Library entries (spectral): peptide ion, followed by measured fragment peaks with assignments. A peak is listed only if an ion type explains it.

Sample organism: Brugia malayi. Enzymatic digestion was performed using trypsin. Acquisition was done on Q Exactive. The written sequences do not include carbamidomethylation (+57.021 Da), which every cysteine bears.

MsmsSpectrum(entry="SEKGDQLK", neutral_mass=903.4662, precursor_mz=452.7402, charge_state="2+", ions={101.0710: (11, "immonium Q"), 102.0551: (7, "immonium E"), 129.1019: (100, "y1-H2O"), 130.0860: (30, "y1-NH3"), 147.1123: (34, "y1"), 173.0553: (9, "int. GD"), 189.0864: (39, "a2"), 217.0810: (13, "b2"), 242.1493: (5, "int. QL"), 244.0923: (5, "int. DQ"), 260.1957: (12, "y2"), 301.1135: (14, "int. GDQ"), 301.1492: (7, "int. KGD"), 336.1874: (8, "y6-NH3^2+"), 344.7016: (20, "y6^2+"), 370.2432: (5, "y3-H2O"), 371.2269: (9, "y3-NH3"), 388.2528: (5, "y3"), 400.2175: (8, "y7-H2O^2+"), 409.2227: (5, "y7^2+"), 517.2239: (8, "b5"), 560.3042: (41, "y5"), 645.2815: (6, "b6"), 688.3970: (33, "y6")})
Confidence: very high

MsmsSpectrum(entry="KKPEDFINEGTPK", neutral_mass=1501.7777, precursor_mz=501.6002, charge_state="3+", ions={102.0549: (42, "immonium E"), 120.0805: (98, "immonium F"), 129.1018: (99, "b2^2+"), 130.0858: (42, "y1-NH3"), 147.1121: (85, "y1"), 199.1067: (17, "int. TP"), 216.0971: (10, "int. NE-CO"), 226.1540: (29, "y2-H2O"), 227.1015: (23, "int. PE"), 244.0917: (25, "int. NE"), 244.1644: (100, "y2"), 257.1959: (16, "b2"), 342.1277: (50, "int. PED"), 373.1960: (14, "b6^2+"), 384.2226: (23, "y4-H2O"), 402.2324: (15, "y4"), 429.7372: (10, "b7^2+"), 489.1954: (20, "int. PEDF"), 495.9221: (13, "parent-NH3^3+"), 513.2651: (9, "y5-H2O"), 531.2751: (20, "y5"), 598.3162: (14, "b5"), 623.7976: (11, "y11^2+"), 627.3070: (14, "y6-H2O"), 628.2900: (12, "y6-NH3"), 645.3174: (89, "y6"), 728.3576: (9, "b6-NH3"), 745.3838: (49, "b6"), 758.4005: (17, "y7")})
Confidence: very high

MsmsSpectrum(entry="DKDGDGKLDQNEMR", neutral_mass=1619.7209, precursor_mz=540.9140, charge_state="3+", ions={101.0709: (52, "immonium Q"), 101.1073: (15, "immonium K"), 102.0550: (74, "immonium E"), 158.0916: (30, "y1-NH3"), 171.0755: (66, "b3-H2O^2+"), 175.1181: (62, "y1"), 226.1174: (64, "b2-H2O"), 244.1278: (18, "b2"), 306.1584: (32, "y2"), 502.5692: (41, "y13^3+"), 534.9075: (32, "parent-H2O^3+"), 535.2379: (35, "parent-NH3^3+"), 545.7660: (27, "y9^2+"), 549.2424: (20, "y4"), 631.7883: (33, "y11^2+"), 677.3008: (40, "y5"), 689.3032: (100, "y12^2+"), 792.3264: (56, "y6"), 905.4123: (58, "y7")})
Confidence: very high

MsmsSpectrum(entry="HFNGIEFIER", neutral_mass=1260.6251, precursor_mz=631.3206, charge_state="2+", ions={102.0547: (8, "immonium E"), 110.0709: (100, "immonium H"), 120.0801: (18, "immonium F"), 143.1167: (3, "int. GI-CO"), 158.0915: (2, "y1-NH3"), 171.1119: (2, "int. GI"), 172.0705: (4, "int. NG"), 175.1178: (16, "y1"), 215.1373: (2, "int. IE-CO"), 243.1324: (3, "int. IE"), 257.1378: (30, "a2"), 262.1168: (4, "int. FN"), 277.1165: (2, "int. EF"), 285.1324: (25, "b2"), 285.1533: (3, "int. NGI"), 287.1329: (3, "y2-NH3"), 319.1384: (6, "int. FNG"), 381.1645: (4, "b3-H2O"), 564.3099: (17, "y4"), 622.3083: (5, "parent-H2O^2+"), 693.3516: (4, "y5"), 863.4564: (10, "y7"), 960.4690: (4, "y8-NH3"), 977.4980: (28, "y8"), 1124.5660: (20, "y9")})
Confidence: very high